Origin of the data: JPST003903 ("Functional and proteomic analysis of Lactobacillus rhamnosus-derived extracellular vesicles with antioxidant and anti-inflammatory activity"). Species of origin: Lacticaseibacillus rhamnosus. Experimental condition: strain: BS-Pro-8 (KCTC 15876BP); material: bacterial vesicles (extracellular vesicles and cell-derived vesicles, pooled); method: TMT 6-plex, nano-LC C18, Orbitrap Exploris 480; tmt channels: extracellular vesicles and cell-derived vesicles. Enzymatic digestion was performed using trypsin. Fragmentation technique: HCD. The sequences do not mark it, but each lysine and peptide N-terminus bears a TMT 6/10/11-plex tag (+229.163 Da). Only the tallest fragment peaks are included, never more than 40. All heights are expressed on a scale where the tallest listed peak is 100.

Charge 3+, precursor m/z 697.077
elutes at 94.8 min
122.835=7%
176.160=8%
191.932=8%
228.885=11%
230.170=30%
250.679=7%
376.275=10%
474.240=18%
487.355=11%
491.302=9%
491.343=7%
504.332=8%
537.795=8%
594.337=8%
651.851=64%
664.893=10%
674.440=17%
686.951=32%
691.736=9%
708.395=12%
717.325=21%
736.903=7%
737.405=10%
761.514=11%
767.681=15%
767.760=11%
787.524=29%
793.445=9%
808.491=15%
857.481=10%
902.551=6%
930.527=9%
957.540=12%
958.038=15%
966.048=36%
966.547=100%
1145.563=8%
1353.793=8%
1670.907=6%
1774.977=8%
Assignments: [(376.275, "y(1)"), (504.332, "y(2)"), (674.440, "y(4)"), (787.524, "y(5)"), (902.551, "y(6)"), (686.951, "y(8)(2+)"), (808.491, "y(10)(2+)"), (474.240, "b(2)"), (717.325, "b(4)"), (537.795, "b(5)(2+)"), (594.337, "b(6)(2+)"), (651.851, "b(7)(2+)"), (708.395, "b(8)(2+)"), (736.903, "b(9)(2+)"), (793.445, "b(10)(2+)"), (857.481, "b(11)(2+)"), (230.170, "tag ion"), (737.405, "b(9)(2+)+i")]
Best hit: EDQDKLDIGLQK
Confidence: 99%
Share of listed intensity explained: 49%
Residues the ladder does not order: E1-D2, Q3-D4